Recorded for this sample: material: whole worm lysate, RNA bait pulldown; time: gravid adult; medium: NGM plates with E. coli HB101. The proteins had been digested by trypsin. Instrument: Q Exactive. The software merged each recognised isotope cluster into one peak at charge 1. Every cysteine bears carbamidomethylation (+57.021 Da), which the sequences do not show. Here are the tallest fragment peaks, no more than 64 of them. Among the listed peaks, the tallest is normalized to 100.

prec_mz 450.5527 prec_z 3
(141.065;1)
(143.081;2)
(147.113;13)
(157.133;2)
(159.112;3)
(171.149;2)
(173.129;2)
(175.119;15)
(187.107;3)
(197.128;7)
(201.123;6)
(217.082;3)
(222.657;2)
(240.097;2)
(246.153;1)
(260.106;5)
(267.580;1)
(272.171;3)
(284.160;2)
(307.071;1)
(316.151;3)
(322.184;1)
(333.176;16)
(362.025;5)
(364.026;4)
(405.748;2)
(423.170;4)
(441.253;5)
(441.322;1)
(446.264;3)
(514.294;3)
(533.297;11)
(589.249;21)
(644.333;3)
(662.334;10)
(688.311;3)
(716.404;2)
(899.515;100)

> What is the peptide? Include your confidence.
1) KDETDVESIGEK: high

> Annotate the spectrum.
147.11 is y1, 333.18 is y3, 446.26 is y4, 533.30 is y5, 662.33 is y6, 589.25 is b5, 688.31 is b6, 316.15 is y3-NH3, 644.33 is y6-H2O

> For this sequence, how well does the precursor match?
The error is +0.3 ppm, given a calculated m/z of 450.5525.

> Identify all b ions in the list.
b5 and b6.

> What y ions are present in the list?
y1, y3, y4, y5 and y6.